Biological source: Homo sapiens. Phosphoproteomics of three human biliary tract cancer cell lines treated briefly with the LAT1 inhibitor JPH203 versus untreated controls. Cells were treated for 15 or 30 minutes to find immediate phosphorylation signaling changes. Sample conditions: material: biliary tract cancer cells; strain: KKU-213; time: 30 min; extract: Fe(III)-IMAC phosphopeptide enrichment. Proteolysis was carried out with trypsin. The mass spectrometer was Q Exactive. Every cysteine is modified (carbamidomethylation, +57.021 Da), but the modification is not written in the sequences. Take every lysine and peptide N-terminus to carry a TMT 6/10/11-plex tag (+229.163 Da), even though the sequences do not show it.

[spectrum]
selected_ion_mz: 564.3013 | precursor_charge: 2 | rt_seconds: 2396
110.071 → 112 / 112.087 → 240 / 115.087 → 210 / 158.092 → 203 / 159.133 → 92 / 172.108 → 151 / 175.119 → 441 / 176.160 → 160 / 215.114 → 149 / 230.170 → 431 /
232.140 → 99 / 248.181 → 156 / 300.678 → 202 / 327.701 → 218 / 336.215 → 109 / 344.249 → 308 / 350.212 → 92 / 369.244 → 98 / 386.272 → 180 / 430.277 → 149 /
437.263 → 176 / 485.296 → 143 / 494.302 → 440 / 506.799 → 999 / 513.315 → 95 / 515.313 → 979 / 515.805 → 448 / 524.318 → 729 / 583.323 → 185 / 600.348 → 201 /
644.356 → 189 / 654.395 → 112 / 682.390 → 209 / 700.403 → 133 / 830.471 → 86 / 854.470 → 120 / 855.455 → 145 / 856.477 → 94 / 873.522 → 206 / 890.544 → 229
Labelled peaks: y1 (175.119), y2 (232.140), y4 (430.277), b1 (386.272), y1-NH3 (158.092), y2-NH3 (215.114), y5-H3PO4 (513.315), y6-H3PO4 (644.356), b3-H3PO4 (600.348), b4-H3PO4++ (350.212), parent-H3PO4++ (515.313), immonium R-NH3 (112.087), whole tag (230.170)
Top hit: RMT(ph)VVGR (confident)
Modifications: phosphorylation on T3; Molecular formula: C41[13C]4H84N14[15N]O14PS; Calculated mass: 1126.5885 Da; Mass error: -0.4 ppm; Matched intensity: 35%; Bond coverage: 4 of 6; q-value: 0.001; Organism: Homo sapiens; Neutral mass: 1126.588 Da; Residues the ladder does not order: M2-T3